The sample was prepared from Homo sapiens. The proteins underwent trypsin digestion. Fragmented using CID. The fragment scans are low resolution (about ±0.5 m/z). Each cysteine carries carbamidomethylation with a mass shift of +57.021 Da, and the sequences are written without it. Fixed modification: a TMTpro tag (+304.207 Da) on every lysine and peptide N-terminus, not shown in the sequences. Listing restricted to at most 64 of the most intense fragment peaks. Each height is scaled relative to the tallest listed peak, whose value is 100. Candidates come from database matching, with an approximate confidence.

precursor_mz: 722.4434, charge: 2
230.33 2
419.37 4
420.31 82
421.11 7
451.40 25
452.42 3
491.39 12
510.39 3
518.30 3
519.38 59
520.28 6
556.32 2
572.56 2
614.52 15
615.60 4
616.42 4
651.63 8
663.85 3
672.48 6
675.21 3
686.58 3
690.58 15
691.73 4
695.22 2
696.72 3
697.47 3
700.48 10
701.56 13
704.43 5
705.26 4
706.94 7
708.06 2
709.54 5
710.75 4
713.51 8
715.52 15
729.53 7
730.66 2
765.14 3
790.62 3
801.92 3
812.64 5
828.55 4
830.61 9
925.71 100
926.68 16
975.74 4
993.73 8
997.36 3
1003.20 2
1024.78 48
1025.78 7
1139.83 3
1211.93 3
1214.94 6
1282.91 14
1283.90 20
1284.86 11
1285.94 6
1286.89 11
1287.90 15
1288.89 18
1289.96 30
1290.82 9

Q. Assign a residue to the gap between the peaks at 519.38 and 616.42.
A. The residue mass of proline (P) is 97.05, which matches the gap of 97.04.

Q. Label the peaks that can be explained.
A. 451.40 y1 +K, 614.52 y2 +Y, 715.52 y3 +T, 828.55 y4 +I, 925.71 y5 +P, 1024.78 y6 +V, 420.31 b1 +D, 519.38 b2 +V, 616.42 b3 +P, 729.53 b4 +I, 830.61 b5 +T, 993.73 b6 +Y, 697.47 y3-H2O, 812.64 b5-H2O, 975.74 b6-H2O, 491.39 a2, 701.56 a4, 713.51 precursor-H2O²⁺, 421.11 b1 13C, 452.42 y1 13C, 520.28 b2 13C, 615.60 y2 13C, 730.66 b4 13C, 926.68 y5 13C, 1025.78 y6 13C

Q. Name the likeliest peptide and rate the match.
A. DVPITYK - 99%

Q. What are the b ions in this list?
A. b1, b2, b3, b4, b5 and b6.

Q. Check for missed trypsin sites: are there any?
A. Zero.

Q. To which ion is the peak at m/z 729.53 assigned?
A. The peak at m/z 729.53 is the ion b4, which here means the first 4 residues (DVPI), charge 1+.